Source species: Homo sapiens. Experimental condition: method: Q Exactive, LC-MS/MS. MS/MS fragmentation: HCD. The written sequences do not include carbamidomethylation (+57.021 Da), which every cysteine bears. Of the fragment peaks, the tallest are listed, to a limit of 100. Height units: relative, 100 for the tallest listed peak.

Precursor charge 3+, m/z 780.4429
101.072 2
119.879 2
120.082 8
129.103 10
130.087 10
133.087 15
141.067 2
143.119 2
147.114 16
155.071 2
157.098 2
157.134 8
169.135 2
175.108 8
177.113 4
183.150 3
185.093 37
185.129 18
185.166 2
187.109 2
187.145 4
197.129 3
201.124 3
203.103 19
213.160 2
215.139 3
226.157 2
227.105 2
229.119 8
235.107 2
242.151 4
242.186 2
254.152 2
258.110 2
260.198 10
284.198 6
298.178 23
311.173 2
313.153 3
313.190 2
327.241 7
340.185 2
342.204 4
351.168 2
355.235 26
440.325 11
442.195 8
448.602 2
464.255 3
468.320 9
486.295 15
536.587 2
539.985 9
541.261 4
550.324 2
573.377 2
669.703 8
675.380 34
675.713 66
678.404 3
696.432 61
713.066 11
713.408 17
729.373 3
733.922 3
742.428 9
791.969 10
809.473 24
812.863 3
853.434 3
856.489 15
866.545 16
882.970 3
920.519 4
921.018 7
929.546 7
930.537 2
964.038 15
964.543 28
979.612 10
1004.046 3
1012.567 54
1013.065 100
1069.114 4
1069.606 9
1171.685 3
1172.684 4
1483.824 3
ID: TTLPSQEVQALLEGTGRQAVLK
Confidence in the match: 99%
PTMs: none; Elemental formula: C101H175N29O34; Error: +9.1 ppm; Explained intensity: 59%; Bonds covered: 12 of 21; Protein match: Copper chaperone for superoxide dismutase (CCS, O14618); Species: Homo sapiens
Peak annotations:
- y19++ isotope, 1013.07
- y19+++ isotope, 675.71
- y19++, 1012.57
- b2-H2O, 185.09
- y19+++, 675.38
- y18++ isotope, 964.54
- b3-H2O, 298.18
- b2, 203.10
- y1, 147.11
- y18++, 964.04
- y16++, 856.49
- y1-H2O, 129.10
- y1-NH3, 130.09
- y2, 260.20
- y15++, 791.97
- y14++, 742.43
- int PSQE, 442.20
- a2, 175.11
- y9, 929.55
- y17++ isotope, 921.02
- int AVL, 284.20
- int PSQEV, 541.26
- y17++, 920.52
- y20++, 1069.11
- y11 isotope, 1172.68
- y19-NH3++, 1004.05
- int PSQ, 313.15
- y13++, 678.40
- y14-NH3++, 733.92
- y11, 1171.69
- b17-NH3++, 882.97
- imm. Q, 101.07
- y2-H2O, 242.19
- int QAL, 313.19